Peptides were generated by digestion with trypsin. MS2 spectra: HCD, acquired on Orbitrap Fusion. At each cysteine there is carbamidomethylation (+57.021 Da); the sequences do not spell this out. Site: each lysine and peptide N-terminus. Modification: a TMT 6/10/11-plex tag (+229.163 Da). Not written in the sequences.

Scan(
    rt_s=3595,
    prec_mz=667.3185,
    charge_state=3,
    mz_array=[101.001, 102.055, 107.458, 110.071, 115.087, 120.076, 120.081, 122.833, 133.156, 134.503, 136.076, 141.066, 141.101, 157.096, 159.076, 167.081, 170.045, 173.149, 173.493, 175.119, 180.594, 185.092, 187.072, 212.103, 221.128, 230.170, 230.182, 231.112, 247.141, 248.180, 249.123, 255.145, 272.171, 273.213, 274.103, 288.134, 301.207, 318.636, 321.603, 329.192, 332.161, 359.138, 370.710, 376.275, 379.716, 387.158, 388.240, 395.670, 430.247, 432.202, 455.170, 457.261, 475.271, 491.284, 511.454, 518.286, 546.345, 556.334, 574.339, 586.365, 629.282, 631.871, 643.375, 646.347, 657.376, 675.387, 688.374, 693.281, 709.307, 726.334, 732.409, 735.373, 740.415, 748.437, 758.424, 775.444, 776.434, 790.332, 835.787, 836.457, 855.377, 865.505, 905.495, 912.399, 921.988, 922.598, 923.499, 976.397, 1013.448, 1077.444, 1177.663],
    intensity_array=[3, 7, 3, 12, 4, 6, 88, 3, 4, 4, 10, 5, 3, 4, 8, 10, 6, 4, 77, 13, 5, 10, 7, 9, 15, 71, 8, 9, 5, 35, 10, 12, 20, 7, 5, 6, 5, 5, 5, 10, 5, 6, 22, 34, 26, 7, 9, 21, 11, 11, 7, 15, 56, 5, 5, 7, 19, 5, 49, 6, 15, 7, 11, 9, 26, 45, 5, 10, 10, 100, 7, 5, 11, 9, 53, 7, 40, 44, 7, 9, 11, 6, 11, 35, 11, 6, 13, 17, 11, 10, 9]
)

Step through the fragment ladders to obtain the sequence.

The precursor, m/z 667.3185 with charge state 3+, has neutral mass 1998.934 Da.

Series: y; read from: C-terminus; start: water plus a proton (19.018):
y1 175.119: +156.101 = R
y2 272.171: +97.052 = P
y3 432.202: +160.031 = C(+57.02)
y5 693.281: +261.079 = possibly C(+57.02) + T, or M(+15.99) + N
y6 790.332: +97.051 = P
y 976.397: +186.065 = possibly W, or A + D, or E + G
y 1077.444: +101.047 = T
From: last y ion; to: whole peptide (MH+); difference: 922.50 = an unresolved gap

Series: b; read from: N-terminus; start: a proton (1.007):
b1 301.207: +300.200 = A with the terminal +229.16
b2 388.240: +87.033 = S
b3 475.271: +87.031 = S
b4 574.339: +99.068 = V
b5 675.387: +101.048 = T
b6 776.434: +101.047 = T
b7 923.499: +147.065 = F

That gives ASSVTTFT{186.065}P{261.079}CPR; these steps do not settle the rest.

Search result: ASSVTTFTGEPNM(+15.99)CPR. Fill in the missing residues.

186.065 Da is GE, whose residues add up to 186.064.
261.079 Da is NM(+15.99), whose residues add up to 261.078.
The peptide's calculated mass is 1998.934 Da.

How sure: almost certain
Annotated peaks: 102.055 (immonium E) | 120.081 (immonium F) | 141.066 (int TG-H2O) | 159.076 (int TG) | 175.119 (y1) | 187.072 (int GE) | 212.103 (int PN) | 221.128 (int TF-CO) | 230.170 (tag ion) | 231.112 (int TF-H2O) | 249.123 (int TF) | 255.145 (y2-NH3) | 272.171 (y2) | 273.213 (a1) | 301.207 (b1) | 359.138 (int PNM(+15.99)) | 387.158 (y6-NH3²⁺) | 388.240 (b2) | 395.670 (y6²⁺) | 432.202 (y3) | 457.261 (b3-H2O) | 475.271 (b3) | 546.345 (a4) | 556.334 (b4-H2O) | 574.339 (b4) | 629.282 (y5-CH4SO) | 657.376 (b5-H2O) | 675.387 (b5) | 693.281 (y5) | 726.334 (y6-CH4SO) | 748.437 (a6) | 758.424 (b6-H2O) | 776.434 (b6) | 790.332 (y6) | 855.377 (y7-CH4SO) | 905.495 (b7-H2O) | 912.399 (y8-CH4SO) | 923.499 (b7) | 976.397 (y8) | 1013.448 (y9-CH4SO) | 1077.444 (y9)